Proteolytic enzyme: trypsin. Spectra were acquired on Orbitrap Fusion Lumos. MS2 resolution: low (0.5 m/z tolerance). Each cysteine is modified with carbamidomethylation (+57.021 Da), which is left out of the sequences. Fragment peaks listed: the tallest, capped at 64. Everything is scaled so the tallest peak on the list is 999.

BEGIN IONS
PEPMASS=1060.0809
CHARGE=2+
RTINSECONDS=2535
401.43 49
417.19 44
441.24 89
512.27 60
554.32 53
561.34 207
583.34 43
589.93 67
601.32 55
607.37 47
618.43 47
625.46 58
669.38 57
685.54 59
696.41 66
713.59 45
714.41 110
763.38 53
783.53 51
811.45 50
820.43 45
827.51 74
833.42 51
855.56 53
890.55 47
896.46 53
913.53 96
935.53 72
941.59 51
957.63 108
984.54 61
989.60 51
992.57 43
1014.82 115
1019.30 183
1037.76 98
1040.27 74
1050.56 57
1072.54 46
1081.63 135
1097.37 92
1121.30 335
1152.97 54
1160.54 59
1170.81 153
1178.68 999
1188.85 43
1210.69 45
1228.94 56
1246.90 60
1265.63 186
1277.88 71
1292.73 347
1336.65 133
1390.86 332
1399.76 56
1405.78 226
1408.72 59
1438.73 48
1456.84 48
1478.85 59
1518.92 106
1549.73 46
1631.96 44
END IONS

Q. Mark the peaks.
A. 401.43 -> y3+ +LLR, 913.53 -> y8+, 984.54 -> y9+ +A, 1081.63 -> y10+ +P, 1178.68 -> y11+ +P, 589.93 -> y11++, 1292.73 -> y12+ +N, 1405.78 -> y13+ +L, 1518.92 -> y14+ +L, 1631.96 -> y15+ +L, 417.19 -> b4+, 601.32 -> b6+ +AL, 714.41 -> b7+ +L, 827.51 -> b8+ +L, 941.59 -> b9+ +N, 896.46 -> y8-NH3+, 583.34 -> b6-H2O+, 696.41 -> b7-H2O+

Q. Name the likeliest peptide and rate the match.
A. GPFDALLLNPPAPQTADLLR (confident, 99%)

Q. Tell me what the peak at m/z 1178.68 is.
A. What appears at m/z 1178.68 is y11+, namely the last 11 residues (PPAPQTADLLR), charge 1+.

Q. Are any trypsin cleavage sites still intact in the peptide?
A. There are none.

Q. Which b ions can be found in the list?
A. b4, b6, b7, b8 and b9.